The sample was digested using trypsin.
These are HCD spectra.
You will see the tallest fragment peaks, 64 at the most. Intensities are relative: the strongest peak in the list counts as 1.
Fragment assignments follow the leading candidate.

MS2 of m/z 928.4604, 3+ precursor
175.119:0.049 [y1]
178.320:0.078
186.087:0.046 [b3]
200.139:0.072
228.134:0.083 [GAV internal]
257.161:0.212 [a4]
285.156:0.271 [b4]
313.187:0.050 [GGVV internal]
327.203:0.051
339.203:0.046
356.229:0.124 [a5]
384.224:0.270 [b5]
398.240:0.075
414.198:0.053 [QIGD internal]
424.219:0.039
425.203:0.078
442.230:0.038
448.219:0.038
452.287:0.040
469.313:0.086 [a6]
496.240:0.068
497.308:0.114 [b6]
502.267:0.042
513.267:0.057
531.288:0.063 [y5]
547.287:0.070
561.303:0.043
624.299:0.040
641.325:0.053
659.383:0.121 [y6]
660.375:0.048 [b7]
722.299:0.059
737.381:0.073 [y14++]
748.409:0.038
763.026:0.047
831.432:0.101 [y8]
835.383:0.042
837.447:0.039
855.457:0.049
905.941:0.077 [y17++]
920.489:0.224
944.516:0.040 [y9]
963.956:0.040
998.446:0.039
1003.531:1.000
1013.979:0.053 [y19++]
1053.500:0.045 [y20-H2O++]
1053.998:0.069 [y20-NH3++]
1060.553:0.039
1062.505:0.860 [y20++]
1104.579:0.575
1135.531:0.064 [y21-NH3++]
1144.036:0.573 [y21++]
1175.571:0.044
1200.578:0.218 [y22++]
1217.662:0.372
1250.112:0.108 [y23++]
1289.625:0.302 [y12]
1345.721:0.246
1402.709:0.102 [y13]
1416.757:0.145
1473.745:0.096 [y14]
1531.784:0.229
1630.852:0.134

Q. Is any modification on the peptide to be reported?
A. Yes, report carbamidomethylation on C17.

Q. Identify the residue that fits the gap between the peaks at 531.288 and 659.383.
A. Peak-to-peak difference 128.095; matches lysine (K), residue mass 128.095.

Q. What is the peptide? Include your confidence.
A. AGGVVIYPTDSSYAIGC[Carbamidomethyl]QIGDKGAVER (confidence 0.99)

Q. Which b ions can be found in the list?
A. b3, b4, b5, b6 and b7.

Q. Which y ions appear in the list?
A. y1, y5, y6, y8, y9, y12, y13, y14, y17, y19, y20, y21, y22 and y23.